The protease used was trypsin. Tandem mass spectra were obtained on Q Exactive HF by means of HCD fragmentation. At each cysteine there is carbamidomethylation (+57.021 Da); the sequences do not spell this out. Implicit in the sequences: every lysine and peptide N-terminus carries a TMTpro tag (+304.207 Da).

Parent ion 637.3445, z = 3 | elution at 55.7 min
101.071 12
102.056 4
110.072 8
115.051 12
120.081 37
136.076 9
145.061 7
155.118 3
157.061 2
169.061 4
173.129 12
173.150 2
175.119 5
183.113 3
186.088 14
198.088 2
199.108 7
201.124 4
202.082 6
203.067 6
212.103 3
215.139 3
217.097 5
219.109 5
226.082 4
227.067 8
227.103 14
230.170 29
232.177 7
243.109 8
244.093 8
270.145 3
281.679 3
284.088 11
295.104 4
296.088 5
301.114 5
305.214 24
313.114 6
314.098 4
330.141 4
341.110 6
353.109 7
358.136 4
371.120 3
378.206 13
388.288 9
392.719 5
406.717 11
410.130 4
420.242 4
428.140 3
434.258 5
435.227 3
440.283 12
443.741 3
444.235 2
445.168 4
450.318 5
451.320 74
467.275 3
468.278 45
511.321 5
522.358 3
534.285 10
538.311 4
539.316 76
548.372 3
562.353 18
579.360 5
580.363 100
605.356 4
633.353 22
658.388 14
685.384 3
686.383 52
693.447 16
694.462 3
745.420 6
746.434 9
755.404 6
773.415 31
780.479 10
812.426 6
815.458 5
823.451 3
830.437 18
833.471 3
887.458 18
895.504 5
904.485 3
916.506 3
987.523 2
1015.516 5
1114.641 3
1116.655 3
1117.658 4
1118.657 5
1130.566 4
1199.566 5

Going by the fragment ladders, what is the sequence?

The precursor at m/z 637.3445 with charge 3+ has a neutral mass of 1909.012 Da.

y-ion series, C-terminus onward, starting at 19.018 (water plus a proton):
y1 451.320: +432.302 = K(+304.21)
y2 580.363: +129.043 = E
y3 693.447: +113.084 = L/I
y4 780.479: +87.032 = S
y5 895.504: +115.025 = D
Taking the last y ion from MH+ leaves 1014.51 = an unassigned stretch

Beginning at a proton (1.007), read the b ions from the N-terminus:
b1 468.278: +467.271 = Y with the terminal +304.21
b2 539.316: +71.038 = A
b3 686.383: +147.067 = F
b4 773.415: +87.032 = S
b5 830.437: +57.022 = G
b6 887.458: +57.021 = G
b7 1015.516: +128.058 = Q

Peptide: YAFSGGQDSIEK | calculated mass: 1909.008 Da. The masses do not tell L from I, so that choice is not read from the ladders.

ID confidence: 99%
Peaks accounted for:
101.071  immonium Q
102.056  immonium E
115.051  GG internal
120.081  immonium F
136.076  immonium Y
145.061  SG internal
173.129  SI-CO internal
183.113  SI-H2O internal
186.088  GQ internal
201.124  SI internal
202.082  SGG internal
203.067  DS internal
243.109  GGQ internal
244.093  QD internal
281.679  y2-H2O^2
301.114  GQD internal
305.214  whole tag
330.141  SGGQ internal
358.136  GGQD internal
440.283  a1
451.320  y1
468.278  b1
511.321  a2
539.316  b2
562.353  y2-H2O
580.363  y2
658.388  a3
686.383  b3
693.447  y3
745.420  a4
755.404  b4-H2O
773.415  b4
780.479  y4
812.426  b5-H2O
830.437  b5
887.458  b6
895.504  y5
987.523  a7
1015.516  b7
1199.566  b9-H2O